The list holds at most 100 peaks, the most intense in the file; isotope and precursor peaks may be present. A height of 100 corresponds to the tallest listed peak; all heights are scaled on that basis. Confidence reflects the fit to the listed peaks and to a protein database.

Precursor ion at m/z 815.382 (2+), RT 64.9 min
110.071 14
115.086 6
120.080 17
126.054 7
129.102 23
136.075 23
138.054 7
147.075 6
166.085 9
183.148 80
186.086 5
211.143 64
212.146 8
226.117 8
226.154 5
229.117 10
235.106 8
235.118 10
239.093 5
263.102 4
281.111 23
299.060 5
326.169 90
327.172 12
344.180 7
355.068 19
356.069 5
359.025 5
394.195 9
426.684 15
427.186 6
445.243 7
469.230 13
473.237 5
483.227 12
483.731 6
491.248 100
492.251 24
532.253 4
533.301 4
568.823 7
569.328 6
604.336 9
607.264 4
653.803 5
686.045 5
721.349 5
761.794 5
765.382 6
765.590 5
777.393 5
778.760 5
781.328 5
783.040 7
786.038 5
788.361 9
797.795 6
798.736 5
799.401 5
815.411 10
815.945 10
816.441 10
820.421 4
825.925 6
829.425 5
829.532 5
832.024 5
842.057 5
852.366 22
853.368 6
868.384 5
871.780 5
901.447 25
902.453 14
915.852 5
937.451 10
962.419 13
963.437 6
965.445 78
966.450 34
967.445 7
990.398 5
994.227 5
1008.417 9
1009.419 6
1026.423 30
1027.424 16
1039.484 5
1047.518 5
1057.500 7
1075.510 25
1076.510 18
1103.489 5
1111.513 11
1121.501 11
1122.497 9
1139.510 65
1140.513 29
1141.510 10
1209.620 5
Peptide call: SSPPQM(ox)HSSAIPLDF (confident)
PTMs: oxidation on M6; Matched intensity: 42%; Source protein: DNA replication licensing factor MCM4 (MCM4, P33991); Residues: 70-84; Precursor neutral mass: 1628.749 Da; Residues the ladder does not order: S1-H7, S8-A10
Interpreted peaks:
m/z 491.25: y4
m/z 326.17: internal PLD
m/z 1139.51: b11
m/z 1026.42: b10
m/z 1140.51: b11 iso1
m/z 1075.51: b11-CH4SO
m/z 492.25: y4 iso1
m/z 281.11: y2
m/z 1076.51: b11-CH4SO iso1
m/z 120.08: imm F
m/z 1027.42: b10 iso1
m/z 110.07: imm H
m/z 327.17: internal PLD iso1
m/z 1121.50: b11-H2O
m/z 1111.51: a11
m/z 1141.51: b11 iso2
m/z 604.34: y5
m/z 394.20: y3
m/z 1008.42: b10-H2O
m/z 1122.50: b11-H2O iso1
m/z 166.09: y1
m/z 1009.42: b10-H2O iso1
m/z 147.08: a2
m/z 781.33: b7
m/z 473.24: y4-H2O
m/z 607.26: internal PPQM(ox)H
m/z 263.10: y2-H2O

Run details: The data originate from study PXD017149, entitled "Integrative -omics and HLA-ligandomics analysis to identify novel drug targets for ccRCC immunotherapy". This one is from Homo sapiens. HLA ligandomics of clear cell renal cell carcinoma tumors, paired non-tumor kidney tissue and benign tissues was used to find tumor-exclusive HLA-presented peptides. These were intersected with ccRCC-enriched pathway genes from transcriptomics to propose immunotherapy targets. Experimental condition: material: tumor tissue; clinical group: clear cell renal cell carcinoma; extract: HLA class II peptides (Tü39 and L243 immunoprecipitation). The experiment did not involve protease digestion of the sample. For these measurements the instrument was LTQ Orbitrap and fragmentation was done by HCD.